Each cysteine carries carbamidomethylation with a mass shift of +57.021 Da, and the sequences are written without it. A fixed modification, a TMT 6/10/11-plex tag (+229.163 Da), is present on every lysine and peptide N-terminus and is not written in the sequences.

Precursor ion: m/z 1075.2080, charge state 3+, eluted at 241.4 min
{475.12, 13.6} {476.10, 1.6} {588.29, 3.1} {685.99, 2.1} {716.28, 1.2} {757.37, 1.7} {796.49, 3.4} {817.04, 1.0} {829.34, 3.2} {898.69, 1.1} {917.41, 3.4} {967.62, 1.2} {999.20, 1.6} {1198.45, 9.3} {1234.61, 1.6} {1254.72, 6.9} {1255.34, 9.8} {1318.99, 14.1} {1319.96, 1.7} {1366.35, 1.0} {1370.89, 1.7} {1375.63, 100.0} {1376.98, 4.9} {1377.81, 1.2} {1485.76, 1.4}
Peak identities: y(4) = 475.12, y(5) = 588.29, y(6) = 716.28, y(7) = 829.34, y(10)++ = 685.99, y(11) = 1485.76, y(22)++ = 1376.98, b(5) = 757.37, b(12)++ = 796.49, b(17)++ = 1198.45, b(18)++ = 1254.72, b(20)++ = 1375.63, b(19)++ or y(21)++ = 1318.99, y(4) M+1 = 476.10
Putative peptide: ELN[Deamidated]GLPIMESNYFDPSKIQLPEDD [65%]; else ELNGLPIMESN[Deamidated]YFDPSKIQLPEDD [5%]
Positional isomers that this scan does not fully resolve.

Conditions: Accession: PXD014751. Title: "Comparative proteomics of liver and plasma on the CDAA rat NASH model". The sample is from Rattus norvegicus. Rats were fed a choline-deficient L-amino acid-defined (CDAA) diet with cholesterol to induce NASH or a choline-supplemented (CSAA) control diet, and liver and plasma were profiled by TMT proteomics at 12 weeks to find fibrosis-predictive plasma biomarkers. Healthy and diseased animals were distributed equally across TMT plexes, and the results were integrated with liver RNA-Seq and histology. Recorded for this sample: strain: Han Wistar (RjHan:WI); time: 12 weeks on diet; diet: CDAA and CSAA animals mixed in one TMT plex. Proteins were cut into peptides with trypsin. MS2 spectra: CID, acquired on Orbitrap Fusion Lumos. Expect fragment mass errors of up to 0.5 m/z.